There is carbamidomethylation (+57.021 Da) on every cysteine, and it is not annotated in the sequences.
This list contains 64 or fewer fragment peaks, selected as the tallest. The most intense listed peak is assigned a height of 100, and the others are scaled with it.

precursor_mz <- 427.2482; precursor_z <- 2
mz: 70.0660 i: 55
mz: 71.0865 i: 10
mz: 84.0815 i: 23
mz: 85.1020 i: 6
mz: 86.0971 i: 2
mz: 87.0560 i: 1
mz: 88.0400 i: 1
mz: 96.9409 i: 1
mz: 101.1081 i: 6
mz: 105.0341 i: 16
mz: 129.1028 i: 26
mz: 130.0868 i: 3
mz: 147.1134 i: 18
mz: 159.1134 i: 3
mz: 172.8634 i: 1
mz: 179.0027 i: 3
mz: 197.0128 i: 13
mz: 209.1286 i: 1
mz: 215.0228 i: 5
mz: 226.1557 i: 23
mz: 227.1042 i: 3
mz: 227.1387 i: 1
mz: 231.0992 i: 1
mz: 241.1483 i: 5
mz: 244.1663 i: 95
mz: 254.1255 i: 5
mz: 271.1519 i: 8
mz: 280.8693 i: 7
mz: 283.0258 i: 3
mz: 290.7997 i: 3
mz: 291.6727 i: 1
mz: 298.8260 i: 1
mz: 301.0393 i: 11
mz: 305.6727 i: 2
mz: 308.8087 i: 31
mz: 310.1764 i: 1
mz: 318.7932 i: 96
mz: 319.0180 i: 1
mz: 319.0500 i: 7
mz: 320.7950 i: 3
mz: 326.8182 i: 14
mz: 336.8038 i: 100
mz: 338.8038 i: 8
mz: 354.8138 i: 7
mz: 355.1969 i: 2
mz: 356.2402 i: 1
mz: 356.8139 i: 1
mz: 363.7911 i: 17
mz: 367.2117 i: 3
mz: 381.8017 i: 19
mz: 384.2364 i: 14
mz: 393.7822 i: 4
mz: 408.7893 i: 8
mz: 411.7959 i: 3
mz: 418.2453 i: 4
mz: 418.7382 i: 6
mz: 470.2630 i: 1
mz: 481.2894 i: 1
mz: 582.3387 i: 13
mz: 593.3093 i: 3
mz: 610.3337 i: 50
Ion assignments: Imm-P at 70.07, Imm-K-17 at 84.08, Imm-L/I at 86.10, a1 at 87.06, Imm-K at 101.11, y1-18 at 129.10, y1-17 at 130.09, y1 at 147.11, y2-18 at 226.16, y2-17 at 227.14, b4^2+ at 241.15, y2 at 244.17, b2-17 at 254.13, b2 at 271.15, b5^2+ at 305.67, y3-18 at 355.20, a3 at 356.24, b3-17 at 367.21, b3 at 384.24, parent-18^2+ at 418.25, parent-17^2+ at 418.74, y4 at 470.26, b4 at 481.29, a5 at 582.34, b5-17 at 593.31, b5 at 610.33
Best match: NRLPEPK - 0.98
PTMs: none
Theoretical neutral mass: 852.4818 Da
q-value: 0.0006

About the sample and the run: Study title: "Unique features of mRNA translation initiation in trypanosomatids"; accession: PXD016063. Species listed for the study: Leishmania tarentolae and Trypanosoma cruzi strain CL Brener. Peptides were generated by digestion with trypsin. Measurements were performed with Q Exactive as the instrument.